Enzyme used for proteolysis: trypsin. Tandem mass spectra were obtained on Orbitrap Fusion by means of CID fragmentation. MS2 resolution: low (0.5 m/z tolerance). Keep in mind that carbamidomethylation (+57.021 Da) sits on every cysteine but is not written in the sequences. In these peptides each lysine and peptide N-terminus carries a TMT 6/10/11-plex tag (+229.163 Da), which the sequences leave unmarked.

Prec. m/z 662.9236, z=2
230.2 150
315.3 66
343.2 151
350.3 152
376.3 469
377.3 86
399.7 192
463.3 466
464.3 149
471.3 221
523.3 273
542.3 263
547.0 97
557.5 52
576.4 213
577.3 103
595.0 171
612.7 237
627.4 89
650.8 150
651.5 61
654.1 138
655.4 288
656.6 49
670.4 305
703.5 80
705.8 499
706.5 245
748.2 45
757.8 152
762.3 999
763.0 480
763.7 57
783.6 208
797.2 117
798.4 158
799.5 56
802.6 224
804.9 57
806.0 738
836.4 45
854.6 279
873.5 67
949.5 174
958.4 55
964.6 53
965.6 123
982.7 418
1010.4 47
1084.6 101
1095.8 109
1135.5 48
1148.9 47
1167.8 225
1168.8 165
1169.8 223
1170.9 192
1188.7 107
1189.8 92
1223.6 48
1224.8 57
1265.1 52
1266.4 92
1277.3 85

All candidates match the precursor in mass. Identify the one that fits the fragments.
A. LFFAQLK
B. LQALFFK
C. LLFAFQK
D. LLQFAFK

Final answer: B, LQALFFK. Count the b and y ions that match: 5 for A, 12 for B, 5 for C and 6 for D.

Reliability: 0.99
Interpreted peaks: 315.3 [a1+] | 343.2 [b1+] | 376.3 [y1+] | 377.3 [y1+ isotope] | 471.3 [b2+] | 523.3 [y2+] | 542.3 [b3+] | 627.4 [a4+] | 654.1 [precursor-H2O++] | 655.4 [b4+] | 656.6 [b4+ isotope] | 670.4 [y3+] | 783.6 [y4+] | 802.6 [b5+] | 854.6 [y5+] | 949.5 [b6+] | 964.6 [y6-H2O+] | 982.7 [y6+]